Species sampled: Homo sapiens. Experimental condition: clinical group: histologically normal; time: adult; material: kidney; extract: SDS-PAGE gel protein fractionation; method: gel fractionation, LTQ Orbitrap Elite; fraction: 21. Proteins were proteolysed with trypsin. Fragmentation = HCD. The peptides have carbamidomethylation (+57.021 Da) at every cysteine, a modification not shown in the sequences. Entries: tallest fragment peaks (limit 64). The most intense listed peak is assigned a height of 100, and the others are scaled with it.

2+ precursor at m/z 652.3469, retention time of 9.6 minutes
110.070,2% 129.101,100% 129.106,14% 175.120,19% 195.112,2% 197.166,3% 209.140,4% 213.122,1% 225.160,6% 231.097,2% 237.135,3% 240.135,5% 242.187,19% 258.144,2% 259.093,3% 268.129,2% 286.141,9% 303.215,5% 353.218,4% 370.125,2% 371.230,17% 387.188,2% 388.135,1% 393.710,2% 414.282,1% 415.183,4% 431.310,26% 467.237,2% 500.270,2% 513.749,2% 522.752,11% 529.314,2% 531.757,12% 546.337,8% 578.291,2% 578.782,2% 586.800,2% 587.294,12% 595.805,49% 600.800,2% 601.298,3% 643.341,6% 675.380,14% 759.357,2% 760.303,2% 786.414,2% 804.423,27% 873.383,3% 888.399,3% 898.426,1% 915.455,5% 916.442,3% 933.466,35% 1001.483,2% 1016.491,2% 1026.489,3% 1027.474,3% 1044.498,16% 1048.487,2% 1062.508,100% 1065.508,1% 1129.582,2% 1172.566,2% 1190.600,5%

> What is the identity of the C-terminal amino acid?
R, that is, arginine.

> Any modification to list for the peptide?
None to report.

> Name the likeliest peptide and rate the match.
LKEEEEDKKR, secure, 99%

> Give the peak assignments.
175.120	y1
225.160	b2-NH3
231.097	int EE-CO
240.135	int KE-H2O
242.187	b2
258.144	int KE
259.093	int EE
303.215	y2
353.218	b3-H2O
370.125	int EEE-H2O
371.230	b3
387.188	int KEE
388.135	int EEE
393.710	y6-H2O^2+
414.282	y3-NH3
431.310	y3
467.237	y7^2+
500.270	b4
522.752	y8-H2O^2+
529.314	y4-NH3
531.757	y8^2+
546.337	y4
586.800	y9-H2O^2+
587.294	y9-NH3^2+
595.805	y9^2+
643.341	p-H2O^2+
675.380	y5
786.414	y6-H2O
804.423	y6
873.383	b7
915.455	y7-H2O
916.442	y7-NH3
933.466	y7
1001.483	b8
1044.498	y8-H2O
1062.508	y8
1129.582	b9
1190.600	y9

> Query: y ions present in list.
y1, y2, y3, y4, y5, y6, y7, y8 and y9.

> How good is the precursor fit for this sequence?
Computed m/z 652.3462, giving +1.0 ppm error.

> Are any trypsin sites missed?
3: after K2, K8 and K9.